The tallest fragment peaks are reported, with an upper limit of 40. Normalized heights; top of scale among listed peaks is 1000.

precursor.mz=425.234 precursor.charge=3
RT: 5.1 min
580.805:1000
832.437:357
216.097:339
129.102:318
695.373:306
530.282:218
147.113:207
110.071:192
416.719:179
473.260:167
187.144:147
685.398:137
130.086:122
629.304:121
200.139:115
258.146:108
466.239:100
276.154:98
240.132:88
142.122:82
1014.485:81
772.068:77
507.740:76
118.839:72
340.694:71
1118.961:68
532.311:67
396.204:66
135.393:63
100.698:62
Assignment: ITNIHYQKEK, 99%
Modified residues: none | Theoretical neutral mass: 1272.6826 Da | Share of listed intensity explained: 77% | Protein: Glucose-1-phosphate adenylyltransferase subunit GlgD (glgD, A0A4P9C804)
Fragment annotation: Imm-H 110.071; y1-H2O 129.102; y1-NH3 130.086; y1 147.113; a2 187.144; int TN 216.097; y2-H2O 258.146; y2 276.154; y6++ 416.719; int TNIH 466.239; y7++ 473.260; y8++ 530.282; y4 532.311; y9++ 580.805; y5 695.373; y6 832.437

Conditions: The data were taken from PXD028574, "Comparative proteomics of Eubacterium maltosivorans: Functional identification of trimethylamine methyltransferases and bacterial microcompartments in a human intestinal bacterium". The sample analysed here came from Eubacterium maltosivorans. Conditions of this sample: material: cells; medium: basal medium with 2.5 g/L peptone and 2.5 g/L yeast extract; time: late exponential phase. enzyme=trypsin. Instrument and fragmentation method: Orbitrap Exploris 480, HCD.